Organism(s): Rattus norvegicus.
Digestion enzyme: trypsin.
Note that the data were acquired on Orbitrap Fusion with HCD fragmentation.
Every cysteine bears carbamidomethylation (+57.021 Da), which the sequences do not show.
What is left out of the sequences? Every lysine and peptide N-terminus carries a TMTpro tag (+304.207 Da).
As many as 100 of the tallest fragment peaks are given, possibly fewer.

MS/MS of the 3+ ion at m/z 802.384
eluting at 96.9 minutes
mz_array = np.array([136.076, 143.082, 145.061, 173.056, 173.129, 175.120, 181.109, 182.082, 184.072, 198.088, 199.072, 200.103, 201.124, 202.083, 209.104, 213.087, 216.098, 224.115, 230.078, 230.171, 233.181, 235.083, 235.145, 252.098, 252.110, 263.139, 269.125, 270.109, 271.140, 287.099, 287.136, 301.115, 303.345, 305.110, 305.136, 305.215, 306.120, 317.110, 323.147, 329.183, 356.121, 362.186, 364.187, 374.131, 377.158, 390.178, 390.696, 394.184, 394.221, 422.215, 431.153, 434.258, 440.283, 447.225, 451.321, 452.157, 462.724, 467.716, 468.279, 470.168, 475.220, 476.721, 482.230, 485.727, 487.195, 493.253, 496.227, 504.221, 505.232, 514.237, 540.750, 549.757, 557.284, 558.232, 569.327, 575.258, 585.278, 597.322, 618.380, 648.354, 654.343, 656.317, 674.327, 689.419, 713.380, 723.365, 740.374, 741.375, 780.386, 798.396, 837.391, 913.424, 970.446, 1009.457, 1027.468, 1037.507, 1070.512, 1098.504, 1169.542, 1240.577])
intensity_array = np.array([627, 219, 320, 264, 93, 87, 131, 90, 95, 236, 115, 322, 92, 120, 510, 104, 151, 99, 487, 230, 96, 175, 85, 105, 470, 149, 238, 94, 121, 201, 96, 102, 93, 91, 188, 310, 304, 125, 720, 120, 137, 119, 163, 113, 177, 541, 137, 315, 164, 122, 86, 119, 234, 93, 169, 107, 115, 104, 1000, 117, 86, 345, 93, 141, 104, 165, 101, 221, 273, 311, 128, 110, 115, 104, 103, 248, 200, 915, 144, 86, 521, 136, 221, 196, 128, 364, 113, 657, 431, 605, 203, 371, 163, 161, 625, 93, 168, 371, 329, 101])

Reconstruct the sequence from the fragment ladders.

Taking the precursor at m/z 802.384 with its charge of 3+, we get a neutral mass of 2404.130 Da.

The y series goes from the C-terminus, and its starting value is water plus a proton (19.018):
y1 182.082: +163.064 = Y
y3 390.178: +208.096 = a gap consistent with A + H
y4 504.221: +114.043 = N
y5 575.258: +71.037 = A
y6 674.327: +99.069 = V
y7 837.391: +163.064 = Y
y9 1037.507: +200.116 = a gap consistent with L/I + S, or T + V
Whole peptide (MH+) minus the last y ion: 1367.63 = a stretch that the mass alone does not identify

b-ion series, N-terminus onward, starting at 1.007 (a proton):
b1 468.279: +467.272 = Y with the terminal +304.21
b2 597.322: +129.043 = E
b3 654.343: +57.021 = G
b4 741.375: +87.032 = S
b5 798.396: +57.021 = G
b6 913.424: +115.028 = D
b7 970.446: +57.022 = G
b8 1027.468: +57.022 = G
b9 1098.504: +71.036 = A
b10 1169.542: +71.038 = A
b11 1240.577: +71.035 = A

b 1240.577 plus y 1037.507 differs from the neutral mass plus two protons by 128.06 = Q

These steps get as far as YEGSGDGGAAAQ<200.116>YVAN<208.096>Y, leaving the gaps open.

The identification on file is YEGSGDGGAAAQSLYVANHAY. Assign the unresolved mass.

200.116 Da is SL, whose residues add up to 200.116.
208.096 Da is HA, whose residues add up to 208.096.
Whole peptide: calculated 2404.126 Da, measured 2404.130.

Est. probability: 99%
Fragment matches:
y1	182.08
y3	390.18
y4	504.22
y5	575.26
y6	674.33
y7	837.39
y9	1037.51
b1	468.28
b2	597.32
b3	654.34
b4	741.38
b5	798.40
b6	913.42
b7	970.45
b8	1027.47
b9	1098.50
b10	1169.54
b11	1240.58
y4-NH3	487.20
y5-NH3	558.23
b4-H2O	723.37
b5-H2O	780.39
b8-H2O	1009.46
a1	440.28
a2	569.33
a4	713.38
a9	1070.51
int(AA)	143.08
int(GS)	145.06
int(GD)	173.06
int(SL-CO)	173.13
int(HA-CO)	181.11
int(GSG-H2O)	184.07
int(QS-H2O)	198.09
int(AQ)	200.10
int(SL)	201.12
int(GSG)	202.08
int(HA)	209.10
int(QS)	216.10
int(NH-CO)	224.12
int(GDG)	230.08
int(YV-CO)	235.15
int(NH)	252.11
int(YV)	263.14
int(AQS-H2O)	269.13
int(AAQ)	271.14
int(GDGG)	287.10
int(AQS)	287.14
int(DGGA)	301.12
int(GSGD)	317.11
int(ANH)	323.15
int(QSL)	329.18
int(SLY)	364.19
int(ANHA)	394.18
int(VANH)	422.22
Imm-Y	136.08
whole tag	305.22